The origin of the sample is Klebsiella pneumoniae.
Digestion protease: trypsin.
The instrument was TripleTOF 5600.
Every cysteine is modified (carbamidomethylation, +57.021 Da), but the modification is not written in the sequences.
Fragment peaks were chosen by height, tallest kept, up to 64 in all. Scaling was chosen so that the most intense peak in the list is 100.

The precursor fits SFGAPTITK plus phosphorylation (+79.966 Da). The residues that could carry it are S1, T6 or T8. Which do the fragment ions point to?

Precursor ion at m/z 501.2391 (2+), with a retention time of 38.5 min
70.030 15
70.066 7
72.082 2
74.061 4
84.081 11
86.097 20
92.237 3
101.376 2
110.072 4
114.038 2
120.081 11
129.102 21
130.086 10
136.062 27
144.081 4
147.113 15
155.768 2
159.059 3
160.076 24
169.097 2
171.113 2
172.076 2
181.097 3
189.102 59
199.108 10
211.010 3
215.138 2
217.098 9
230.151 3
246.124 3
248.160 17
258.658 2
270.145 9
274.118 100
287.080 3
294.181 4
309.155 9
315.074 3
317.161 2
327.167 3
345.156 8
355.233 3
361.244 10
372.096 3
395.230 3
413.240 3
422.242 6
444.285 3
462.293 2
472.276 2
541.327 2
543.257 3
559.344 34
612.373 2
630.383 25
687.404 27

The modification is placed on S1, which gives S[+79.9663]FGAPTITK. y5 at 559.344, y6 at 630.383 and y7 at 687.404: consistent with S1, not with T6. It is S1, and not T8, that fits y5 at 559.344, y6 at 630.383 and y7 at 687.404.

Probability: 99%
Fragment assignments: b3-H3PO4 = 274.118; y5 = 559.344; y7 = 687.404; y6 = 630.383; y1-H2O = 129.102; imm(L/I) = 86.097; y2 = 248.160; y1 = 147.113; imm(K-NH3) = 84.081; imm(F) = 120.081; y1-NH3 = 130.086; y3 = 361.244; int(PT) = 199.108; int(APT) = 270.145; b2-H3PO4 = 217.098; b4-H3PO4 = 345.156; imm(P) = 70.066; imm(T) = 74.061; b3 = 372.096; int(PT-H2O) = 181.097; int(GAPT) = 327.167; b2 = 315.074; y2-H2O = 230.151; int(PTIT) = 413.240; b6-H3PO4 = 543.257; y4-H2O = 444.285; a2 = 287.080; y6-H2O = 612.373; y4 = 462.293; int(PT-CO) = 171.113; int(TI) = 215.138; int(AP) = 169.097